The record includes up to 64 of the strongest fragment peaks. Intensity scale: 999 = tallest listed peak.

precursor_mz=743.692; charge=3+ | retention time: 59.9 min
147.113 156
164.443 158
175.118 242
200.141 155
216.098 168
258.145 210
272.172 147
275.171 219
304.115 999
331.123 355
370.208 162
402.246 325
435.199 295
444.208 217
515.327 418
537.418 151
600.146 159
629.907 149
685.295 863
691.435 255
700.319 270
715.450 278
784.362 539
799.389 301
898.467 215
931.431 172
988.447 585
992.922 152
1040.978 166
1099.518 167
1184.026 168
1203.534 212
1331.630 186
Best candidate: SDQLQQVVQSQGFVSYC(cam)QK, probability 0.99
Calculated mass: 2228.0532 Da
Bonds covered: 13 of 18
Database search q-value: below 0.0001
From protein: Protein transport protein Sec31A (SEC31A, A0AAA9SZZ0)
Location: 442-460
Organism: Bos taurus
Neutral mass: 2228.054 Da
Order taken from the database: S1-Q3, S10-Q11, S15-Y16
Annotated peaks: y(1) at 147.113; y(2) at 275.171; y(3) at 435.199; y(5) at 685.295; y(6) at 784.362; y(7) at 931.431; y(8) at 988.447; y(10) at 1203.534; b(3) at 331.123; b(4) at 444.208; b(6) at 700.319; b(7) at 799.389; b(8) at 898.467; y(2)-NH3 at 258.145; int QS at 216.098; int QLQ at 370.208

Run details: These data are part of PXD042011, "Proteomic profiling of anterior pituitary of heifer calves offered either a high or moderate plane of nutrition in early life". Species of origin: Bos taurus. Sample conditions: material: anterior pituitary; time: 21 weeks of age. Proteins were digested with trypsin. Fragment spectra were generated by HCD and measured on Q Exactive HF.